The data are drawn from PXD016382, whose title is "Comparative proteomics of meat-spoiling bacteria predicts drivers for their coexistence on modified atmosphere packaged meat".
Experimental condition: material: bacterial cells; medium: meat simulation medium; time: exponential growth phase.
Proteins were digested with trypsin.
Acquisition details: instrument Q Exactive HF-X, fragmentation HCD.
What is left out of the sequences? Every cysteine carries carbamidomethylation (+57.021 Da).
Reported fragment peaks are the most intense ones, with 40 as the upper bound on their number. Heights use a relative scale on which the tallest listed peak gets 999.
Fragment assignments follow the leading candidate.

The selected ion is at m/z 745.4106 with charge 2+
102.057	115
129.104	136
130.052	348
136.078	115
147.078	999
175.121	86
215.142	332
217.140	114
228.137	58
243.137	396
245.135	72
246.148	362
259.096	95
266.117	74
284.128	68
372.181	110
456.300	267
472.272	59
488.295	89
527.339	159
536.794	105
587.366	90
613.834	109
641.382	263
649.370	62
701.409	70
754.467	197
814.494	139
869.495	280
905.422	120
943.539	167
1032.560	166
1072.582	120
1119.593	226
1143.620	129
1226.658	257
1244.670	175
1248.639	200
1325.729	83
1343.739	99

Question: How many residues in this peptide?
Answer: It contains 13 residues.

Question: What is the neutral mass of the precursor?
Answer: First m/z − 1.00728, then × 2: 1488.807 Da.

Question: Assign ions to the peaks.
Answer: 147.078 y1 +Q; 246.148 y2 +V; 488.295 b4; 587.366 b5 +V; 701.409 b6 +N; 814.494 b7 +I; 943.539 b8 +E; 472.272 b8++; 1072.582 b9 +E; 536.794 b9++; 1143.620 b10 +A; 1244.670 b11 +T; 1343.739 b12 +V; 130.052 y1-NH3; 228.137 y2-H2O; 1226.658 b11-H2O; 613.834 b11-H2O++; 1325.729 b12-H2O; 215.142 internal IE-CO; 243.137 internal IE; 259.096 internal EE; 372.181 internal IEE; 102.057 imm E; 136.078 imm Y

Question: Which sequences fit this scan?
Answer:
#1 KPYVVNIEEATVQ 99%